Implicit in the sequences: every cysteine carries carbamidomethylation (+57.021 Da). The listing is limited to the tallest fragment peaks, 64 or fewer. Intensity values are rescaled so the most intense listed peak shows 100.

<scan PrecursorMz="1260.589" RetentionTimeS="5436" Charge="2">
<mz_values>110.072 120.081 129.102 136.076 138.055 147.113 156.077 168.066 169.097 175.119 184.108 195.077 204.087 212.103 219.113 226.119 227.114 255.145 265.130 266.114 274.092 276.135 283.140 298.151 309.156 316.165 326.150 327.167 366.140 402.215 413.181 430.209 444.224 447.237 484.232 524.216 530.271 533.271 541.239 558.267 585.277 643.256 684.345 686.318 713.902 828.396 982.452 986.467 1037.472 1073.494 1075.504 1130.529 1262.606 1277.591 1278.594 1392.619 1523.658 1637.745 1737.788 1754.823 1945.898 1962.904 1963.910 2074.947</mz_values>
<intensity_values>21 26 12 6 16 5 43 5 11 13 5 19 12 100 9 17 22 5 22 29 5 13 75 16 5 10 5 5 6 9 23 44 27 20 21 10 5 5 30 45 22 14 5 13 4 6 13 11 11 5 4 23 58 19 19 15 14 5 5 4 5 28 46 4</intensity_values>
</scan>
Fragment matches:
Imm-H	110.072
Imm-F	120.081
y1	156.077
internal-PA	169.097
a2	184.108
b2-NH3	195.077
b2	212.103
internal-AF	219.113
internal-QP	226.119
y2	227.114
a3	255.145
b3-H2O	265.130
b3-NH3	266.114
internal-FQ	276.135
b3	283.140
y3	298.151
internal-PQT-H2O	309.156
internal-PAF	316.165
internal-PQT	327.167
a4	402.215
b4-NH3	413.181
b4	430.209
internal-PAFQ	444.224
y4	484.232
a5	530.271
b5-NH3	541.239
b5	558.267
y5	585.277
y6	684.345
internal-PQTLMD	686.318
y8	828.396
y10	986.467
y20-NH3^2	1037.472
y11	1073.494
y12	1130.529
y13	1277.591
y13 M+1	1278.594
y14	1392.619
y15	1523.658
y17	1737.788
y19	1962.904
y19 M+1	1963.910
Top hit: NPAFQPQTLMDFGSGTGSVTWAAH
Confidence in the match: 0.99
Share of listed intensity explained: 80%; Backbone bonds with an ion: 18 of 23; Order not fixed by the main ion series: N1-P2, P6-Q7, T8-L9, G15-T16, G17-S18

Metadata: Species sampled: Homo sapiens. The spectra were recorded with HCD fragmentation.